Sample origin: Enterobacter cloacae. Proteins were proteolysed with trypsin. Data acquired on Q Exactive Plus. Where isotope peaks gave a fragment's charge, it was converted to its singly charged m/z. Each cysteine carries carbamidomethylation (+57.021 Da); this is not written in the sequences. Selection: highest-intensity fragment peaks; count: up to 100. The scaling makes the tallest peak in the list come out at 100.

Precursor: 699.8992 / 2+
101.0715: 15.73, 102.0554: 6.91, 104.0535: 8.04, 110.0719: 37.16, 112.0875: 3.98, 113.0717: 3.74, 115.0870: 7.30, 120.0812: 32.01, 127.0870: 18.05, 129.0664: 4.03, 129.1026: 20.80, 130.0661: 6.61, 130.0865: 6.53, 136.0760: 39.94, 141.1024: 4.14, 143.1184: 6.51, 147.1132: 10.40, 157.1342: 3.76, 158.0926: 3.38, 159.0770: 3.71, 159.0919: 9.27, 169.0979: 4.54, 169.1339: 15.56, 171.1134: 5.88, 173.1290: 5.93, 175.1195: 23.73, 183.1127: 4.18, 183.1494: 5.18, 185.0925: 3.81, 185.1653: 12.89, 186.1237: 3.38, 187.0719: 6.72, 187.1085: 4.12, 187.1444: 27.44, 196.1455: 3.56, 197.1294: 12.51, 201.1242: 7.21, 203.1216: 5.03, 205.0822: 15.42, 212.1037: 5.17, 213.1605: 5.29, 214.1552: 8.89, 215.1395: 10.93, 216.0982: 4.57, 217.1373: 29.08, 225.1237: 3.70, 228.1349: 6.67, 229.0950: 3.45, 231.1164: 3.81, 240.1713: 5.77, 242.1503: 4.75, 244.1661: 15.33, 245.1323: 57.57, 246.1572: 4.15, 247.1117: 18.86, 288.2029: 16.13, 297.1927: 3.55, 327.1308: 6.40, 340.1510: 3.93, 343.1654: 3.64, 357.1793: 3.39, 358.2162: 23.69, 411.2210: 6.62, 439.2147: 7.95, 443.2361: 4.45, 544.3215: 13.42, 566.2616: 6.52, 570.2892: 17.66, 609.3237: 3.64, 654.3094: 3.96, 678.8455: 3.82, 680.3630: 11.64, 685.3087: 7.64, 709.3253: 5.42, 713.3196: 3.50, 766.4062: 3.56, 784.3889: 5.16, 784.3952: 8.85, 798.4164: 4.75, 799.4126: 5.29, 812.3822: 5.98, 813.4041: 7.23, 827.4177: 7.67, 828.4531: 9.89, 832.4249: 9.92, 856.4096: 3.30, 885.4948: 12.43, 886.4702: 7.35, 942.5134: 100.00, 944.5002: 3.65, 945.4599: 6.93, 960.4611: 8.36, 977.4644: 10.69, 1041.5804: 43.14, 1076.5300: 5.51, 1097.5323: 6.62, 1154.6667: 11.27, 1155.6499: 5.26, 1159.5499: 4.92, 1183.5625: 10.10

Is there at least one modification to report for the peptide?
No, there is none to report.

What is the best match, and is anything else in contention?
IMLVGGGNIGAGLAR - 99%

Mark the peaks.
104.05 -> imm M; 112.09 -> imm R-17; 158.09 -> y1-17; 175.12 -> y1; 217.14 -> a2; 229.10 -> internal GGN; 242.15 -> internal IGA; 245.13 -> b2; 246.16 -> y2; 358.22 -> b3; 544.32 -> y6; 885.49 -> y10; 942.51 -> y11; 1041.58 -> y12; 1154.67 -> y13